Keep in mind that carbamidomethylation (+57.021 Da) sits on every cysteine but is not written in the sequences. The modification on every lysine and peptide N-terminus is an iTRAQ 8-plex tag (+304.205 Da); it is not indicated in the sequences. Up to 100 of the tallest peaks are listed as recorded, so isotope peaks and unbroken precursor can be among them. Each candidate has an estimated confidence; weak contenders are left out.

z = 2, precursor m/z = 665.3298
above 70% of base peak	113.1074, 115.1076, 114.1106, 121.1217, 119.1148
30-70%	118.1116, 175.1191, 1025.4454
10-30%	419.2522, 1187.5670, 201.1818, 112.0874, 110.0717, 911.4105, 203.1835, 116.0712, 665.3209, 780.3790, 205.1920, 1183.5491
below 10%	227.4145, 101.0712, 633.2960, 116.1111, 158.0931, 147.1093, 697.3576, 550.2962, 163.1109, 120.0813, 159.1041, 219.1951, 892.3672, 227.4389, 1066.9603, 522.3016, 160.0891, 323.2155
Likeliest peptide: NMFTNQDR (confidence 95%)
PTMs: only the fixed ones
Mass error: +0.0 ppm
Share of listed intensity explained: 73%
Ions assigned: {"101.0712": "Imm-Q", "112.0874": "Imm-R-NH3", "113.1074": "tag reporter", "114.1106": "tag reporter", "115.1076": "tag reporter", "116.1111": "tag reporter", "118.1116": "tag reporter", "119.1148": "tag reporter", "121.1217": "tag reporter", "158.0931": "y1-NH3+", "175.1191": "y1+", "419.2522": "b1+", "522.3016": "a2+", "550.2962": "b2+", "633.2960": "y5+", "697.3576": "b3+", "780.3790": "y6+", "911.4105": "y7+"}

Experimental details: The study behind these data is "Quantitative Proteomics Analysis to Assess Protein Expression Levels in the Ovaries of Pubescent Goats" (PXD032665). Source organism: Capra hircus. The digesting enzyme was trypsin. Instrument = Q Exactive HF.